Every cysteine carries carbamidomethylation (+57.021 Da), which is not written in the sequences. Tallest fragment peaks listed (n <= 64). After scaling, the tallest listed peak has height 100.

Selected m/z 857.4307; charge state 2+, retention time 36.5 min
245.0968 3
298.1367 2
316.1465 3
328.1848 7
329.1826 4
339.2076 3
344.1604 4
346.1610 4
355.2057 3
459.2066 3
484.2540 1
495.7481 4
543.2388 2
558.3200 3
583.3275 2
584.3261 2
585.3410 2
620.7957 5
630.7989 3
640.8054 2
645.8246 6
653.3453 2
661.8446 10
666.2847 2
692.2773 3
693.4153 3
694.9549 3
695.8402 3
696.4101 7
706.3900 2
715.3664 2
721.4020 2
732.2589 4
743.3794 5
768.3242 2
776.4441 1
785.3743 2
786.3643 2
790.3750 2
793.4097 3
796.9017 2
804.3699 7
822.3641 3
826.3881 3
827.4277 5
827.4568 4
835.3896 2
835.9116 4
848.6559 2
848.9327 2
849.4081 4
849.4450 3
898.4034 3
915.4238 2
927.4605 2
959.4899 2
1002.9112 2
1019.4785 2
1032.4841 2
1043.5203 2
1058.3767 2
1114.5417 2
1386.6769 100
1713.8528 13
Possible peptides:
1. EVVPM(+15.99)VSEMIVEHAK (confidence 99%)
Formula: C74H124N18O24S2
Calculated monoisotopic mass: 1712.8477 Da
Error: -0.5 ppm
Share of listed intensity explained: 50%
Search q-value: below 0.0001
Protein: 3-oxoacyl-(Acyl-carrier-protein) synthase III (CCNA_01509, A0A0H3C9K7)
Species: Caulobacter vibrioides
Neutral mass: 1712.847 Da
Order not fixed by the main ion series: E1-V2, P4-V6, S7-E8, H13-K15
Marked peaks:
245.0968  int(PM(+15.99))
328.1848  b3
355.2057  y3
484.2540  y4
583.3275  y5
653.3453  b6-H2O
696.4101  y6
743.3794  y13++
827.4568  y7
848.9327  precursor-NH3++
1043.5203  y9
1386.6769  y12
1713.8528  precursor

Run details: Sample from Caulobacter vibrioides NA1000. Recorded for this sample: strain: NA1000; material: whole cells. Protease: trypsin. Mass spectrometer: timsTOF Pro.